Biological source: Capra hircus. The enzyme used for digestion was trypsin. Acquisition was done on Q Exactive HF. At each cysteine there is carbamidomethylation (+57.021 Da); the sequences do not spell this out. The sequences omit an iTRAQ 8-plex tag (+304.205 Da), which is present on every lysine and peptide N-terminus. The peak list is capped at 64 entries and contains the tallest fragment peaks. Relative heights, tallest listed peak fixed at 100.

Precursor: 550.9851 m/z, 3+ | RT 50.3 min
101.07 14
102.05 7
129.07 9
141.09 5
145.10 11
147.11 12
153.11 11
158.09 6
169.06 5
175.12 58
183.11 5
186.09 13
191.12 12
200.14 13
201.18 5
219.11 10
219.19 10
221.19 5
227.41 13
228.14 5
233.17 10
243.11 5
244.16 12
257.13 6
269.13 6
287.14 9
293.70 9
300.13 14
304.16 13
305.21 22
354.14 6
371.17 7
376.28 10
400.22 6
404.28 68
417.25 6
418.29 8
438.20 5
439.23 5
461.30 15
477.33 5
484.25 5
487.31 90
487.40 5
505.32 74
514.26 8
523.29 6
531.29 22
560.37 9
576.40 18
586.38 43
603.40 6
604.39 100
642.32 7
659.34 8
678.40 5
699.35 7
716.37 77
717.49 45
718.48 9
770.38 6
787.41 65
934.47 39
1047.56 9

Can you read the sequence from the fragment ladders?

For precursor m/z 550.9851 and charge 3+: neutral mass 1649.933 Da.

We read the y series from the C-terminus, starting from water plus a proton (19.018):
y1 175.12: +156.10 = R
y2 304.16: +129.04 = E
y3 417.25: +113.09 = L/I
y4 531.29: +114.04 = N
y5 659.34: +128.05 = Q
y6 716.37: +57.03 = G
y7 787.41: +71.04 = A
y8 934.47: +147.06 = F
y9 1047.56: +113.09 = L/I
MH+ minus the last y ion: 603.38 = a mass that would fit L/I + W, after taking off the terminal +304.21

b ladder, starting at 1.007 for a proton, read from the N-terminus:
b1 404.28: +403.27 = V with the terminal +304.21
b2 505.32: +101.04 = T
b3 604.39: +99.07 = V
b4 717.49: +113.10 = L/I

Spectrum assigned to VTVLFAGQNIER (calc. 1649.941 Da). Caveat: nothing in these steps tells L from I.

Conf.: confident
Annotation: imm(Q) = 101.07, imm(E) = 102.05, internal AG = 129.07, y1-NH3+ = 158.09, y1+ = 175.12, internal GQ = 186.09, internal FA-CO = 191.12, internal NI-CO = 200.14, internal FA = 219.11, internal NI = 228.14, internal QN = 243.11, internal AGQ = 257.13, y2-NH3+ = 287.14, internal GQN = 300.13, y2+ = 304.16, internal AGQN = 371.17, a1+ = 376.28, y3-NH3+ = 400.22, b1+ = 404.28, y3+ = 417.25, a2+ = 477.33, b2-H2O+ = 487.31, b2+ = 505.32, y4-NH3+ = 514.26, y4+ = 531.29, a3+ = 576.40, b3-H2O+ = 586.38, b3+ = 604.39, y5-NH3+ = 642.32, y5+ = 659.34, y6-NH3+ = 699.35, y6+ = 716.37, b4+ = 717.49, y7-NH3+ = 770.38, y7+ = 787.41, y8+ = 934.47, y9+ = 1047.56